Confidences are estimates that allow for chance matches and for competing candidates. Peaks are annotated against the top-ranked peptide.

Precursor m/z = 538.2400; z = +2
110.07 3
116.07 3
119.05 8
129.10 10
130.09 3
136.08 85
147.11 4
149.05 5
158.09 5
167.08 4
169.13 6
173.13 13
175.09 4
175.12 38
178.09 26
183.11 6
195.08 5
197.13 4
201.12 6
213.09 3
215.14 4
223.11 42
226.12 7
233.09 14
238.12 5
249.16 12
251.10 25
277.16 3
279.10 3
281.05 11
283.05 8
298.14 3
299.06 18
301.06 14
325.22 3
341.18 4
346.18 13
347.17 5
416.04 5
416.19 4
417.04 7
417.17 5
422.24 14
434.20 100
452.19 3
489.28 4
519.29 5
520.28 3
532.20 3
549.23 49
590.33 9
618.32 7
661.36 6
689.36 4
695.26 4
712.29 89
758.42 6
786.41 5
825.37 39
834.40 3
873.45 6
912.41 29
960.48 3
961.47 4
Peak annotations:
* 136.08 = imm. Y
* 158.09 = y1-NH3
* 173.13 = internal SI-CO
* 175.12 = y1
* 183.11 = internal SI-H2O
* 201.12 = internal SI
* 223.11 = a2
* 233.09 = b2-H2O
* 249.16 = internal IY-CO
* 251.10 = b2
* 277.16 = internal IY
* 279.10 = internal YD
* 346.18 = b3-H2O
* 347.17 = y3
* 416.19 = y4-H2O
* 417.17 = y4-NH3
* 434.20 = y4
* 532.20 = y5-NH3
* 549.23 = y5
* 695.26 = y6-NH3
* 712.29 = y6
* 825.37 = y7
* 912.41 = y8
Proposed sequence: YSIYDSGDR
Confidence: very strong
Also possible: -
Modifications: none; Chemical formula: C46H66N12O18; Theoretical neutral mass: 1074.4618 Da; Precursor mass error: +3.4 ppm; Explained intensity: 70%; Cleavages seen: 7 of 8; Protein: Nuclear RNA export factor 2 (NXF2, Q9GZY0); Organism: Homo sapiens

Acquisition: Species sampled: Homo sapiens. Fragmentation | HCD.